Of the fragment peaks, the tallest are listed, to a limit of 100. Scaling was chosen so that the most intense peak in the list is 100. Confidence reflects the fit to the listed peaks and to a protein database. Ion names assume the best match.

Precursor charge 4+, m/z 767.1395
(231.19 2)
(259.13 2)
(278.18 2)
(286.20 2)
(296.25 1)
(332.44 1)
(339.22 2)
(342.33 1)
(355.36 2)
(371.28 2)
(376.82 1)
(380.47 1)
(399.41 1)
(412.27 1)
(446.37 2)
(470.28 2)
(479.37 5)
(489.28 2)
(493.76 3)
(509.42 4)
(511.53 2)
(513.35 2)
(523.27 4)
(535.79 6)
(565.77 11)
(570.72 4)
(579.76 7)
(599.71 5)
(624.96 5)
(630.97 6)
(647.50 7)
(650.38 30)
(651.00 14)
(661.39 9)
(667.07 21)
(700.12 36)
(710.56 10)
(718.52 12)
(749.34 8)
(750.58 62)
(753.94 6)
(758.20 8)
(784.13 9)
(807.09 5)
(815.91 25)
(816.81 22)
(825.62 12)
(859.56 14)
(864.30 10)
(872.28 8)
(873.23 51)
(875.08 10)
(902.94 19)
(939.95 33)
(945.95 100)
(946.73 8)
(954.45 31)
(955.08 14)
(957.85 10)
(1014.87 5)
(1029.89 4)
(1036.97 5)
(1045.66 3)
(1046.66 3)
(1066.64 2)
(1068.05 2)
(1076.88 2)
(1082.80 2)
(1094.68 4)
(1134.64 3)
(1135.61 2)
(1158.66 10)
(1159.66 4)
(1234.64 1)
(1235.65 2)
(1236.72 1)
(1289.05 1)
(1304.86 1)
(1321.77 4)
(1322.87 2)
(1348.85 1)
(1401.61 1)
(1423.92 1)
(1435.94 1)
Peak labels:
- y_8^2, 479.37
- y_4, 509.42
- b_8^2, 523.27
- y_9^2, 535.79
- b_9^2, 579.76
- y_11^2, 650.38
- b_10^2, 661.39
- y_12^2, 700.12
- b_11^2, 718.52
- y_13^2, 750.58
- b_12^2, 784.13
- y_14-H2O^2, 807.09
- y_14^2, 815.91
- b_13-H2O^2, 825.62
- y_15-H2O^2 or y_15-NH3^2, 864.30
- y_15^2, 873.23
- b_14-H2O^2, 875.08
- y_22^3, 902.94
- y_23-H2O^3, 939.95
- y_23^3, 945.95
- y_16^2, 954.45
- y_8, 957.85
- y_18^2, 1068.05
- b_18-H2O^2, 1094.68
- b_9, 1158.66
- b_9 M+1, 1159.66
- b_10, 1321.77
- b_10 M+1, 1322.87
Best hit: TEEEEFR[Label:13C(6)15N(4)]NIYNMTVTQIPTNK[Label:13C(6)15N(2)]PVQR[Label:13C(6)15N(4)]
ID confidence: 0.99
Modifications: a heavy SILAC label on R7, a heavy SILAC label on K21 and a heavy SILAC label on R25; Chemical formula: C113[13C]18H209N27[15N]10O44S; Calculated mass: 3064.5282 Da; Precursor error: +0.2 ppm; Backbone bonds with an ion: 13 of 24; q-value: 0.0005; Source protein: Protein translocase subunit SecA 1 (secA1, A6QF62); Protein's organism: Staphylococcus aureus; Neutral mass: 3064.529 Da; Stretches of unproven order: T1-E2, E4-R7, T15-Q16, P18-K21, P22-R25

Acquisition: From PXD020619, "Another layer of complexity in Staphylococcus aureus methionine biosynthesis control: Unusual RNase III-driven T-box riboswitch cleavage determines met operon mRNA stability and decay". This one is from Staphylococcus aureus subsp. aureus str. Newman. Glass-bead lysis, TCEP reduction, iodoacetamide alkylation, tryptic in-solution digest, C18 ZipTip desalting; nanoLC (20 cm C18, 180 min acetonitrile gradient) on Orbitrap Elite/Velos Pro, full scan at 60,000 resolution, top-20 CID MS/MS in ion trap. The sample: strain: Newman; material: cells; medium: chemically defined medium without methionine; treatment: methionine addition after methionine deprivation; dose: 10 mM methionine. Protease for the digest: trypsin. MS2 resolution: low (0.5 m/z tolerance).